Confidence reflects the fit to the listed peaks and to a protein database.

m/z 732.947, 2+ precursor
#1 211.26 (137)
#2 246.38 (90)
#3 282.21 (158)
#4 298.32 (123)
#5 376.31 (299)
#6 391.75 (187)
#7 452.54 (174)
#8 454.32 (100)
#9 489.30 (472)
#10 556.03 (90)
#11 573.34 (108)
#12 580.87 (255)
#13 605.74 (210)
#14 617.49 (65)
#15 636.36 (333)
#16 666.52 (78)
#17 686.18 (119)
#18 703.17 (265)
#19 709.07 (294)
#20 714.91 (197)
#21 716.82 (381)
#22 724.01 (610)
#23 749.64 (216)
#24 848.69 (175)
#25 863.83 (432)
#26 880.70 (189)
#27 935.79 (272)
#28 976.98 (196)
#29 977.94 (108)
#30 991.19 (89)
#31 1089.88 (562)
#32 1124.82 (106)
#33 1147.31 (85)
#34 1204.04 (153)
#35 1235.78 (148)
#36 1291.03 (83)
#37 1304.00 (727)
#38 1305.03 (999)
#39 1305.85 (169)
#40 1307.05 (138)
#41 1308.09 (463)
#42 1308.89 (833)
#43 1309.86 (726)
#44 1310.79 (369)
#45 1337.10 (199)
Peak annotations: 749.64 y7, 848.69 y8 +V, 617.49 b3 +(+304.21)-AIQ, 716.82 b4 +V, 863.83 b5 +F, 1204.04 b9, 1291.03 b10 +S, 376.31 y4 or b1, 976.98 b6 or y9, 1089.88 y10 or b7, 724.01 precursor-H2O^2
Candidate sequences:
- (+304.21)-AIQVFLLGGSR | 99%
Modified residues: a TMTpro tag on the N-terminus
Calculated mass: 1463.8785 Da
Bonds covered: 5 of 10
Species: Homo sapiens
Precursor neutral mass: 1463.879 Da

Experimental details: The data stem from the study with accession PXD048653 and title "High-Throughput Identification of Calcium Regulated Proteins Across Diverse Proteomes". Sample species: Homo sapiens. Conditions of this sample: strain: HEK293T; material: cell lysate, soluble fraction after heating; treatment: thermal gradient 42-62 °C (PISA). Enzyme: trypsin. The measurements used Orbitrap Eclipse as the mass spectrometer and CID for fragmentation. Low-resolution MS/MS; allow 0.5 m/z on fragment masses.